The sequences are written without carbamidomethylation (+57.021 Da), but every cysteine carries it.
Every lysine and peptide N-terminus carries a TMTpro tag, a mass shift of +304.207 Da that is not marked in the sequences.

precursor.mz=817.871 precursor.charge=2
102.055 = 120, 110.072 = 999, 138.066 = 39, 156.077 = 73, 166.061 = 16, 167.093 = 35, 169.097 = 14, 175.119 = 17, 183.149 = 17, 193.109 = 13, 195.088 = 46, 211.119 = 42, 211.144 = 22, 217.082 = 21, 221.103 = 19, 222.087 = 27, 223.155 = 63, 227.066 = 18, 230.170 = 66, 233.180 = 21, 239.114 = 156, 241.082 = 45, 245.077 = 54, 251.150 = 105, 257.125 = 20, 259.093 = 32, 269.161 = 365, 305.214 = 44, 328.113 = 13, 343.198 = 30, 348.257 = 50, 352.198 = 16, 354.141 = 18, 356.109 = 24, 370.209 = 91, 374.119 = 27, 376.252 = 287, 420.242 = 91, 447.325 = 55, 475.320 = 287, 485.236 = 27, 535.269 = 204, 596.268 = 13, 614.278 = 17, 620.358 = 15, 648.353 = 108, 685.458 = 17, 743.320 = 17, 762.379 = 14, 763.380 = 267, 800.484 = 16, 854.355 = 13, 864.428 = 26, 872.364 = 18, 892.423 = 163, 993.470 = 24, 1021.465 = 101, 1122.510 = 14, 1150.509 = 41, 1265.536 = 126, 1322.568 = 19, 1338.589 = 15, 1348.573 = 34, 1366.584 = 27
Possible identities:
* DDLDEEEDTHL	99%
Modifications: only the fixed ones; Calculated monoisotopic mass: 1633.7280 Da; Backbone bonds with an ion: 9 of 10; Protein match: Podocalyxin (PODXL, O00592); Observed mass: 1633.727 Da
Marked peaks:
102.06	E immonium
110.07	H immonium
211.12	internal TH-28
217.08	internal DT
221.10	internal TH-18
227.07	internal DE-18
239.11	internal TH
241.08	internal EE-18
245.08	internal DE
251.15	y2-18
259.09	internal EE
269.16	y2
305.21	whole tag
352.20	y3-18
354.14	internal DTH
356.11	internal DEE-18
370.21	y3
374.12	internal DEE
420.24	b1
485.24	y4
535.27	b2
596.27	y5-18
614.28	y5
620.36	a3
648.35	b3
743.32	y6
763.38	b4
854.36	y7-18
864.43	a5
872.36	y7
892.42	b5
993.47	a6
1021.47	b6
1122.51	a7
1150.51	b7
1265.54	b8
1338.59	a9
1348.57	b9-18
1366.58	b9

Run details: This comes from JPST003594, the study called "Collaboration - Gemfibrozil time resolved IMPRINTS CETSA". Sample: Homo sapiens. Recorded for this sample: strain: PC3; fraction: 7. Digestion protease: trypsin. Spectra from Q Exactive, fragmentation method HCD.